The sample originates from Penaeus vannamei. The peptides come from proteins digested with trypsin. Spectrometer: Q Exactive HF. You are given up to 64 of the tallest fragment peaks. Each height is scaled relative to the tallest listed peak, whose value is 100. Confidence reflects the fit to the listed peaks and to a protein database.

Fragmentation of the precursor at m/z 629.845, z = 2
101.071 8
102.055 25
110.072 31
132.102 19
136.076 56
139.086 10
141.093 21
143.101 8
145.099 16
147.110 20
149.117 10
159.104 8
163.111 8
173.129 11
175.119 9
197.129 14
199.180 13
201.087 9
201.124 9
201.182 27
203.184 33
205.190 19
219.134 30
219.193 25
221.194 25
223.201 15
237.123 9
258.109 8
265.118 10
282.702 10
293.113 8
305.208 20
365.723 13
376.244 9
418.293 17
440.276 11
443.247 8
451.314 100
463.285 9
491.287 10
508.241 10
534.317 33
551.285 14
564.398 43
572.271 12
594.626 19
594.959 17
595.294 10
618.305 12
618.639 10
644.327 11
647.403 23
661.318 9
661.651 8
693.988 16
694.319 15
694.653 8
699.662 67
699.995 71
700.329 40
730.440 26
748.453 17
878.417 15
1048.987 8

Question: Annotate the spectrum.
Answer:
Y immonium 136.076
b3 534.317
y2 219.134
b5-H2O 730.440
E immonium 102.055
b4 647.403
y1 132.102
b5 748.453
b2 463.285
y2-H2O 201.124

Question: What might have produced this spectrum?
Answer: (itraq8)-TGAITYESL
Certainty: 99%

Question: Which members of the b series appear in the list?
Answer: b2, b3, b4 and b5.

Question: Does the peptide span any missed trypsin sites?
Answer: No missed sites.

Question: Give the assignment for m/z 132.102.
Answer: For m/z 132.102, the assignment is y1: the last residue (L), charge 1+.